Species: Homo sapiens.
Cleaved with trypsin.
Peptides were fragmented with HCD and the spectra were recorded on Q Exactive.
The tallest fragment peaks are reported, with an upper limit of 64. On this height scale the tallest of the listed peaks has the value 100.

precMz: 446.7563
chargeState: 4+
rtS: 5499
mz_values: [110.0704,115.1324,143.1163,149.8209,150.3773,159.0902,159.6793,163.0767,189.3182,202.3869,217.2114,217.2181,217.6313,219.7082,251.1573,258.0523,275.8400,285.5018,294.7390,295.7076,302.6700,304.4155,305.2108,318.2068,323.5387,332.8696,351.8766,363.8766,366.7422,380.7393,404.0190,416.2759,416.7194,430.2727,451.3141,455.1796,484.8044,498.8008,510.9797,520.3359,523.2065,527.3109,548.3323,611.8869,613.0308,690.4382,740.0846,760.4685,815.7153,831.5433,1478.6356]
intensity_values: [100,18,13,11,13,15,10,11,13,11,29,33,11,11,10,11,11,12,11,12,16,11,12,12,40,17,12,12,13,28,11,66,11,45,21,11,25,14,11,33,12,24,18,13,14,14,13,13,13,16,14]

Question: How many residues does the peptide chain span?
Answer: Length: 9 residues.

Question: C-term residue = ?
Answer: It is lysine (K).

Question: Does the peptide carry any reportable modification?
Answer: Yes, as follows: a TMTpro tag on the N-terminus, phosphorylation on S8 and a TMTpro tag on K9.

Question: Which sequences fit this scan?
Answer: [TMTpro]-RLWVHGLS[Phospho]K[TMTpro] [confident]

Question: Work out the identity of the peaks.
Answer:
Imm-H 110.07
Imm-W 159.09
whole tag 305.21
b5 3+ 332.87
b6 3+ 351.88
b3 2+ 380.74
b4 2+ 430.27
y1 451.31
b5 2+ 498.80
y2-H3PO4 520.34
b6 2+ 527.31
y4-H3PO4 690.44
b3 760.47

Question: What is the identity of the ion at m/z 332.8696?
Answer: Peak m/z 332.8696 -> b5 3+: the first 5 residues (RLWVH), charge 3+.

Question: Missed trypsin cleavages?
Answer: Cleavage did not occur after R1; the total is 1.

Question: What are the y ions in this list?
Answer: y1.

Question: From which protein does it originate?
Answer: Semenogelin-2 (SEMG2, Q02383), residues 165 to 173; number of other genes with the same peptide: 1.